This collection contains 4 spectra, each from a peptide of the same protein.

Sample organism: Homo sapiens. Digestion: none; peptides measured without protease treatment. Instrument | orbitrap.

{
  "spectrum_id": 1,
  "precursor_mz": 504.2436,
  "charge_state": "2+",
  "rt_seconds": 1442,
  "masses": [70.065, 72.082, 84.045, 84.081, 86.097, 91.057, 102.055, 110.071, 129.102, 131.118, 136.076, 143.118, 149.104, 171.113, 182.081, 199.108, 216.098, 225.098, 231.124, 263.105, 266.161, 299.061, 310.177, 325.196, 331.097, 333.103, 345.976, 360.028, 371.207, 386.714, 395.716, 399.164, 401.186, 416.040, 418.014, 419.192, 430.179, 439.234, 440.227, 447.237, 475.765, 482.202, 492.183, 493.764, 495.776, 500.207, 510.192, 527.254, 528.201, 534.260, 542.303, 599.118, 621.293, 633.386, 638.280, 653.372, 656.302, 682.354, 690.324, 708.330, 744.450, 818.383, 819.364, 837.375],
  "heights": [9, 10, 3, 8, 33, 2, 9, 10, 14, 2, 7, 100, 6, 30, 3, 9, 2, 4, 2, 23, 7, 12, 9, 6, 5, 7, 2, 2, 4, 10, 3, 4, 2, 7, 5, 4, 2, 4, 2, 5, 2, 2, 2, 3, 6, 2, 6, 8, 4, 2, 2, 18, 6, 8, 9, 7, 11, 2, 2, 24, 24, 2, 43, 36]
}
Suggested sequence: GIESSSHKY 99%
Matched peaks: 84.045: imm(E-H2O); 84.081: imm(K-NH3); 86.097: imm(L/I); 102.055: imm(E); 110.071: imm(H); 136.076: imm(Y); 143.118: a2; 171.113: b2; 182.081: y1; 225.098: SH internal; 266.161: HK internal; 310.177: y2; 399.164: SSSH internal; 419.192: y7++; 440.227: SSHK internal; 447.237: y3; 534.260: y4; 621.293: y5; 690.324: y6-H2O; 708.330: y6; 819.364: y7-H2O; 837.375: y7

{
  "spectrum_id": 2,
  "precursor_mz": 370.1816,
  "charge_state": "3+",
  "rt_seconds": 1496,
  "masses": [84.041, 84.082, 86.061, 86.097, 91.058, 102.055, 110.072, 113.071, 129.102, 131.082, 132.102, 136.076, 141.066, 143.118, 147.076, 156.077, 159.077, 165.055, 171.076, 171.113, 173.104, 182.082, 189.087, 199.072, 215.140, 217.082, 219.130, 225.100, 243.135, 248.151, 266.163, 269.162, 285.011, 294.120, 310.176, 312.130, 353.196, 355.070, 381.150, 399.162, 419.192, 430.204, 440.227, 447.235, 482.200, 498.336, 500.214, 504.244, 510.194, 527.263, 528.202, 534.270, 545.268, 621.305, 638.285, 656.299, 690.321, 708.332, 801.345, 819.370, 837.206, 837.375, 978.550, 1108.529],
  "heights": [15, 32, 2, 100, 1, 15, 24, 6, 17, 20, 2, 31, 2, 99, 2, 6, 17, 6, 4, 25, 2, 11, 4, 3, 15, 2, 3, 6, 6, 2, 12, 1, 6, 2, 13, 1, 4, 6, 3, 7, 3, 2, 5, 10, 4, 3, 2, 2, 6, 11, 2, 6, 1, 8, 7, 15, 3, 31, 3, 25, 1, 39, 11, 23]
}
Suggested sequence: TGIESSSHKY 99%
Matched peaks: 84.082: imm(K-NH3); 86.097: imm(L/I); 102.055: imm(E); 110.072: imm(H); 131.082: a2; 136.076: imm(Y); 141.066: b2-H2O; 143.118: GI-CO internal; 147.076: y2-NH3++; 159.077: b2; 171.113: GI internal; 182.082: y1; 189.087: ES-CO internal; 199.072: ES-H2O internal; 215.140: IE-CO internal; 217.082: ES internal; 225.100: SH internal; 243.135: IE internal; 266.163: HK internal; 294.120: SSH-H2O internal; 310.176: y2; 312.130: SSH internal; 353.196: SHK internal; 399.162: SSSH internal; 419.192: y7++; 440.227: SSHK internal; 447.235: y3; 504.244: y9++; 534.270: y4; 621.305: y5; 690.321: y6-H2O; 708.332: y6; 819.370: y7-H2O; 837.375: y7; 1108.529: precursor

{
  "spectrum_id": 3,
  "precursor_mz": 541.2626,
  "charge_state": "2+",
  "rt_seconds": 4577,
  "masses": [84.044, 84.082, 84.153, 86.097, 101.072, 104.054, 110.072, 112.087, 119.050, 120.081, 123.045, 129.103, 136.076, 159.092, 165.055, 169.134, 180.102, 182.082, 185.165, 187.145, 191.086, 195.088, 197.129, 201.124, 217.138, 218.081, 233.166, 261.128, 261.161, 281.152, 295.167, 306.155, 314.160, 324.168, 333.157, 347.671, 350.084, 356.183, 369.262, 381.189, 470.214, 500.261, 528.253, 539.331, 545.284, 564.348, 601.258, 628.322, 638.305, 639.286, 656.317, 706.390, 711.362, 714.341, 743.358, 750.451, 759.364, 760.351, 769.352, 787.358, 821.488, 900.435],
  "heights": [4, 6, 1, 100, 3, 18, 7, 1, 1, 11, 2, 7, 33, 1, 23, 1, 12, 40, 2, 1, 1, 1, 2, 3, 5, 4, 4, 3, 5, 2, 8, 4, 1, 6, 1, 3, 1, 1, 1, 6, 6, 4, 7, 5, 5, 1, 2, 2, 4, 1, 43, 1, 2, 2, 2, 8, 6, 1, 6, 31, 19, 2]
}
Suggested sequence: SVHGFQMLY 99%
Matched peaks: 84.044: imm(Q-NH3); 86.097: imm(L/I); 101.072: imm(Q); 104.054: imm(M); 110.072: imm(H); 120.081: imm(F); 136.076: imm(Y); 182.082: y1; 195.088: HG internal; 295.167: y2; 306.155: b3-H2O; 324.168: b3; 333.157: GFQ internal; 381.189: b4; 470.214: HGFQ internal; 500.261: a5; 528.253: b5; 628.322: a6; 638.305: b6-H2O; 639.286: b6-NH3; 656.317: b6; 759.364: a7; 769.352: b7-H2O; 787.358: b7; 900.435: b8

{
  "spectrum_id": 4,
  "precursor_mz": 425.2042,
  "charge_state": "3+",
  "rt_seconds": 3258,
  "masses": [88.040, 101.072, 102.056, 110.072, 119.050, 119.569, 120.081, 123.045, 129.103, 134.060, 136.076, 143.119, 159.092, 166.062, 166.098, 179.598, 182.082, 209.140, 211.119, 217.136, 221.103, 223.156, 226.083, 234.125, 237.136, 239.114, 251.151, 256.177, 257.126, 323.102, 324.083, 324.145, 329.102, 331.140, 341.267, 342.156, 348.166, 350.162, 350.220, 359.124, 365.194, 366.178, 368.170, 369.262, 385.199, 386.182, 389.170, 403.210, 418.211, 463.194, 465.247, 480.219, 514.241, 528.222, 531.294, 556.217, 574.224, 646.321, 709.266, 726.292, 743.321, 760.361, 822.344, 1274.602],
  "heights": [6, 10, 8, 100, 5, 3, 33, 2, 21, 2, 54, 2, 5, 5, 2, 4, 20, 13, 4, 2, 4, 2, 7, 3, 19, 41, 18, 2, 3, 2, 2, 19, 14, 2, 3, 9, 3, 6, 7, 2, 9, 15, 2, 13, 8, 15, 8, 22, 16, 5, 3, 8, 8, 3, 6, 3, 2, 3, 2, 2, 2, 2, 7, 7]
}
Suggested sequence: HTFQNDIHVY 99%
Matched peaks: 88.040: imm(D); 101.072: imm(Q); 110.072: imm(H); 120.081: imm(F); 136.076: imm(Y); 182.082: y1; 209.140: HV-CO internal; 211.119: a2; 221.103: b2-H2O; 223.156: IH-CO internal; 237.136: HV internal; 239.114: b2; 251.151: IH internal; 350.220: IHV internal; 366.178: DIH internal; 368.170: b3-H2O; 386.182: b3; 418.211: y3; 465.247: DIHV internal; 480.219: NDIH internal; 514.241: b4; 531.294: y4; 646.321: y5; 726.292: b6-NH3; 743.321: b6; 760.361: y6

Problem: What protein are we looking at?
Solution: Delta(24)-sterol reductase (DHCR24, Q15392).

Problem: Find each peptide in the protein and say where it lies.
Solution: TGIESSSHKY (171-180), GIESSSHKY (172-180), HTFQNDIHVY (399-408), SVHGFQMLY (463-471).

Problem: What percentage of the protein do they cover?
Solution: Covered: 29 of 516 residues = 6%.